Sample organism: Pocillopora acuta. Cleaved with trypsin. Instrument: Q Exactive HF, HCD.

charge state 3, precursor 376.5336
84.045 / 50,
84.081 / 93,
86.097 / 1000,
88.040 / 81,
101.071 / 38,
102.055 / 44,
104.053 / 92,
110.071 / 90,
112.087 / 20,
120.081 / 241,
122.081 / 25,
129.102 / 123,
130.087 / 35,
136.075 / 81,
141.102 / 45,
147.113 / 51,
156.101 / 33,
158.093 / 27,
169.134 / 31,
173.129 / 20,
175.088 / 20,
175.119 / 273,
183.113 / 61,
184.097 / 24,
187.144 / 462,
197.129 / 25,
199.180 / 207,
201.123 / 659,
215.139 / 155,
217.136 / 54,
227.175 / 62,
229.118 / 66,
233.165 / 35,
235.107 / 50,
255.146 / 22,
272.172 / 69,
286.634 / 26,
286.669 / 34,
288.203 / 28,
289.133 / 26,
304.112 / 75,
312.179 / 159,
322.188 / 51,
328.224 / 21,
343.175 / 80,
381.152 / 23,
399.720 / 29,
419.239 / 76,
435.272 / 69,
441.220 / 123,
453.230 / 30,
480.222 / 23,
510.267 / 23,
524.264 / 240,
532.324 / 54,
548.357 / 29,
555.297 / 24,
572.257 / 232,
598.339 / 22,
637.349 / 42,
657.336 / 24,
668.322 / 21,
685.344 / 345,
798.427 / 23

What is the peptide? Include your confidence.
DLTLLMEHR (secure)

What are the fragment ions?
84.045 Imm-E-H2O, 86.097 Imm-L/I, 88.040 a1, 102.055 Imm-E, 104.053 Imm-M, 110.071 Imm-H, 112.087 Imm-R-NH3, 158.093 y1-NH3, 175.119 y1, 187.144 LT-CO internal, 197.129 LT-H2O internal, 199.180 LL-CO internal, 201.123 a2, 215.139 LT internal, 227.175 LL internal, 229.118 b2, 286.634 y4(2+), 312.179 y2, 328.224 LTL internal, 343.175 y5(2+), 399.720 y6(2+), 441.220 y3, 572.257 y4, 668.322 y5-NH3, 685.344 y5, 798.427 y6

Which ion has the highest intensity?
The peak at m/z 86.097 is the ion Imm-L/I, which here means the immonium ion of leucine or isoleucine.